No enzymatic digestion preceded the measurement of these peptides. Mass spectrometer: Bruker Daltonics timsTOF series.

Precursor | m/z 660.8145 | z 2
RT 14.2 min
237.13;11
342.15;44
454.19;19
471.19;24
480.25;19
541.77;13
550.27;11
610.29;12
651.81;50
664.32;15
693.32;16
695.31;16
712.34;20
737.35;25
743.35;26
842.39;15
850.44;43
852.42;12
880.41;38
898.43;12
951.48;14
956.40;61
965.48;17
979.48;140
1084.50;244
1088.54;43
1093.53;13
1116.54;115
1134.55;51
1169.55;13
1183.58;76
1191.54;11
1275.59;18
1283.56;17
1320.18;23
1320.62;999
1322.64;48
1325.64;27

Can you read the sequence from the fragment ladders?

The precursor ion (m/z 660.8145, charge 2+) has a neutral mass of 1319.614 Da.

For the y series, read from the C-terminus and start from water plus a proton (19.018):
y2 342.15: +323.13 = a mass that would fit H + W
y3 471.19: +129.04 = E
y5 712.34: +241.15 = a mass that would fit L/I + Q
y7 956.40: +244.06 = a mass that would fit D + E
y8 1084.50: +128.10 = K
y9 1183.58: +99.08 = V
The gap from the last y ion to the whole peptide (MH+) is 137.04, which corresponds to H

b ladder, read from the N-terminal end, beginning with a proton (1.007):
b2 237.13: +236.12 = a mass that would fit H + V
b4 480.25: +243.12 = a mass that would fit D + K, or G + W, or R + S
b6 737.35: +257.10 = a mass that would fit A + W, or E + Q
b7 850.44: +113.09 = L/I
b8 979.48: +129.04 = E
b9 1116.54: +137.06 = H
From: last b ion; to: whole peptide (MH+ - H2O); difference: 186.07 = W

Between the cleavages of b 480.25 and y 956.40, by the precursor mass: 115.02 = D
Between the cleavages of b 480.25 and y 712.34, by the precursor mass: 129.04 = E
Between the cleavages of b 737.35 and y 712.34, by the precursor mass: 128.06 = Q

So the match is HVKDEQIEHW, and its mass works out to 1319.626 Da. These steps cannot tell L from I.

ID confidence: firm, 99%
Peak labels: b2 237.13, y2 342.15, y3 471.19, b4 480.25, b9-17(2+) 550.27, prec-18(2+) 651.81, y5-17 695.31, y5 712.34, b6 737.35, b7 850.44, a8 951.48, y7 956.40, b8 979.48, y8 1084.50, a9 1088.54, b9 1116.54, y9 1183.58, prec 1320.62